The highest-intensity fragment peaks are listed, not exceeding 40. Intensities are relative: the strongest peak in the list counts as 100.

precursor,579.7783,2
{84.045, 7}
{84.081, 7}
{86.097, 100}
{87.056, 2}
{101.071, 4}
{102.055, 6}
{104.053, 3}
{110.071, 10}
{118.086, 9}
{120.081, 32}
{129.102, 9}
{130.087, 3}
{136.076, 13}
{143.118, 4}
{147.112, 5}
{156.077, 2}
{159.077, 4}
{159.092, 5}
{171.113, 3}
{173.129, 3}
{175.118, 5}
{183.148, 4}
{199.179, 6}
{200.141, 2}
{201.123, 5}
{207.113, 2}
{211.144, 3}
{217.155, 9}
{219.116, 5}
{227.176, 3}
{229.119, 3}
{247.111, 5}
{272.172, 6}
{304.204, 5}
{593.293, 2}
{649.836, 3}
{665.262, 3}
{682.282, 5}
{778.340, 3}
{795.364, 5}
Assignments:
y1 +V	118.086
y2 +V	217.155
b2 +TG	159.077
b6	682.282
b7 +I	795.364
b6-NH3	665.262
b7-NH3	778.340
int(M[+15.9949]V-CO)	219.116
int(M[+15.9949]V)	247.111
imm(L/I)	86.097
imm(N)	87.056
imm(M)	104.053
imm(F)	120.081
Proposed sequence: TGFDFNIM[+15.9949]VV
Confidence: 0.99
Runners-up: -
Modifications: oxidation on M8
Cleavages seen: 5 of 9

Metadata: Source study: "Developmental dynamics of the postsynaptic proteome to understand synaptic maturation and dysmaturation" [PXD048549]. Organisms in this study: Callithrix jacchus and Mus musculus. The study tracks how the protein composition of the postsynaptic density changes during brain development in mice (2 to 12 weeks) and common marmosets (0 to 24 months) using label-free proteomics of purified postsynaptic density fractions. This dataset holds a single marmoset brain run, so it supports no within-dataset comparison. The sample: health: normal; time: adult; extract: postsynaptic density fraction. Proteins were subjected to digestion with trypsin. Acquisition details: instrument Q Exactive HF-X, fragmentation HCD.